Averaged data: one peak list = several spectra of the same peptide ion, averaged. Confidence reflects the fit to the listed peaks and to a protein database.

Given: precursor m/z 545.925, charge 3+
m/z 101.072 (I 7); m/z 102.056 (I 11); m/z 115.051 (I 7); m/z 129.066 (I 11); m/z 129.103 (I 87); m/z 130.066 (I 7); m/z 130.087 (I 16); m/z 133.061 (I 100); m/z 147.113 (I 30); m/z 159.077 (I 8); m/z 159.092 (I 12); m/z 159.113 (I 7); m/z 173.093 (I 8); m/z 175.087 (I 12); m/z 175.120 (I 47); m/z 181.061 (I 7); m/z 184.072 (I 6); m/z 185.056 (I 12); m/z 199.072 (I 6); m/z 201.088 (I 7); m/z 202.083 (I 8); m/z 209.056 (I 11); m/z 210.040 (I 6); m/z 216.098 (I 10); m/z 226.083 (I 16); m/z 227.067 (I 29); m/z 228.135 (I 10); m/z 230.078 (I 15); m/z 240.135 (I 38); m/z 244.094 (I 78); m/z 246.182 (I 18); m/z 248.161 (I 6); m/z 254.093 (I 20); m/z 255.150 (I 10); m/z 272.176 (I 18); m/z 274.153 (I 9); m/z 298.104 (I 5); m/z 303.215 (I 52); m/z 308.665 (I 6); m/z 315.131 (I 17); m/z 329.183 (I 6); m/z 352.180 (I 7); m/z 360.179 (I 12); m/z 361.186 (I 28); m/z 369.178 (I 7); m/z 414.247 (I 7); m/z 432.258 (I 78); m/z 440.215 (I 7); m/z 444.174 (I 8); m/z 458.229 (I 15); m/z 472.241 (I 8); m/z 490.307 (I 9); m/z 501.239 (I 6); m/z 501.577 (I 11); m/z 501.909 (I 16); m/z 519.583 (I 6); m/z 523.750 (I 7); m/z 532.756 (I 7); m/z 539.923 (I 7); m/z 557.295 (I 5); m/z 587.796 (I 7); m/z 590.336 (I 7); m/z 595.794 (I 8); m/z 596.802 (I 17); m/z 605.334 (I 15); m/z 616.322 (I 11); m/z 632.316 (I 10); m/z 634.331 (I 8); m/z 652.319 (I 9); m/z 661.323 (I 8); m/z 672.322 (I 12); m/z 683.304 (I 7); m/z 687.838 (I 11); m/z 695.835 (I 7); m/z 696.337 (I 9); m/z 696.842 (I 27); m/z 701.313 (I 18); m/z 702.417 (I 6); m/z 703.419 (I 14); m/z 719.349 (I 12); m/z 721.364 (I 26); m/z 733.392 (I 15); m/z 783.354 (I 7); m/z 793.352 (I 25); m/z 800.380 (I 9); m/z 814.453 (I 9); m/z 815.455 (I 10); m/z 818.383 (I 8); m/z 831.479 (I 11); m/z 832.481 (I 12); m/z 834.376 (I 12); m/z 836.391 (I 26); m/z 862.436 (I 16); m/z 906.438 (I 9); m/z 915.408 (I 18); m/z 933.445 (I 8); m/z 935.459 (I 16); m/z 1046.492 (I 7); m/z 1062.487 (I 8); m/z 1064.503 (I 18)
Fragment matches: [(101.072, "imm Q"), (102.056, "imm E"), (159.092, "imm W"), (173.093, "int(AE-CO)"), (175.120, "y1+"), (201.088, "int(AE)"), (216.098, "a2+"), (226.083, "b2-H2O+"), (227.067, "b2-NH3+"), (244.094, "b2+"), (298.104, "b3-NH3+"), (303.215, "y2+"), (308.665, "y4-H2O++"), (315.131, "b3+"), (329.183, "int(AEK)"), (352.180, "y5-H2O++"), (361.186, "y5++"), (414.247, "y3-H2O+"), (432.258, "y3+"), (444.174, "b4+"), (458.229, "int(AEKE)"), (472.241, "int(KEVD)"), (523.750, "y8-H2O++"), (532.756, "y8++"), (539.923, "prec-H2O+++"), (587.796, "y9-H2O++"), (596.802, "y9++"), (616.322, "y4-H2O+"), (634.331, "y4+"), (652.319, "y10-H2O++"), (661.323, "y10++"), (683.304, "b6-H2O+"), (687.838, "y11-H2O++"), (696.842, "y11++"), (701.313, "b6+"), (721.364, "y5+"), (783.354, "b7-NH3+"), (800.380, "b7+"), (818.383, "y6-H2O+"), (836.391, "y6+"), (915.408, "b8+"), (935.459, "y7+"), (1046.492, "y8-H2O+"), (1064.503, "y8+")]
Candidate: DQAEKEVDSW[+15.9949]EKR
Match probability: 0.99
Alternative assignments: none found
Monoisotopic mass: 1634.7536 Da; Share of listed intensity explained: 48%; Backbone bonds with an ion: 11 of 12

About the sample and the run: Sample species: Escherichia coli. Dissociation method: HCD.